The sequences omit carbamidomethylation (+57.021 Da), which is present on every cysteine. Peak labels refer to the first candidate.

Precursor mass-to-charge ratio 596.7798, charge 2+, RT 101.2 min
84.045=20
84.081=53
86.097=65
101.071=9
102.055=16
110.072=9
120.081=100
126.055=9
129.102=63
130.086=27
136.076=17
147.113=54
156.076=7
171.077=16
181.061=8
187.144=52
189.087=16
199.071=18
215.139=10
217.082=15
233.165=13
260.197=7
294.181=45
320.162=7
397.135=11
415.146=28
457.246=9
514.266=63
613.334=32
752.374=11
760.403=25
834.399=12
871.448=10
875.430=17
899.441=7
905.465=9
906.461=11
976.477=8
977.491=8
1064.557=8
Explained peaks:
| m/z | ion |
|---|---|
| 120.081 | immonium F |
| 514.266 | y_4 |
| 129.102 | y_1-H2O |
| 147.113 | y_1 |
| 84.081 | immonium K-NH3 |
| 294.181 | y_2 |
| 613.334 | y_5 |
| 415.146 | b_4-H2O |
| 130.086 | y_1-NH3 |
| 760.403 | y_6 |
| 84.045 | immonium E-H2O |
| 199.071 | b_2-H2O |
| 136.076 | immonium Y |
| 875.430 | y_7 |
| 102.055 | a_1 |
| 189.087 | a_2 |
| 217.082 | b_2 |
| 457.246 | y_3 |
| 976.477 | y_8 |
| 320.162 | int VGY |
Match: ESTDFVGYFK
Match probability: 99%
Modified residues: none | Molecular formula: C56H77N11O18 | Calculated monoisotopic mass: 1191.5448 Da | Error: +0.2 ppm | Protein: Scinderin (Scin, Q60604) | Location: 103-112 | Organism: Mus musculus | Precursor neutral mass: 1191.545 Da | Termini: one end was not made by the enzyme

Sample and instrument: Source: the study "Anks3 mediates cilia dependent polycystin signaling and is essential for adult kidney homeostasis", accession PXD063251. The sample is from Mus musculus. Conditions of this sample: strain: Pkd1 flox/flox; Pax8rtTA; TetOCre; material: primary kidney cell culture; extract: anti-Anks3 immunoprecipitate, 75 kDa gel band. Peptides were produced with trypsin as the protease. MS/MS acquired on Q Exactive Plus.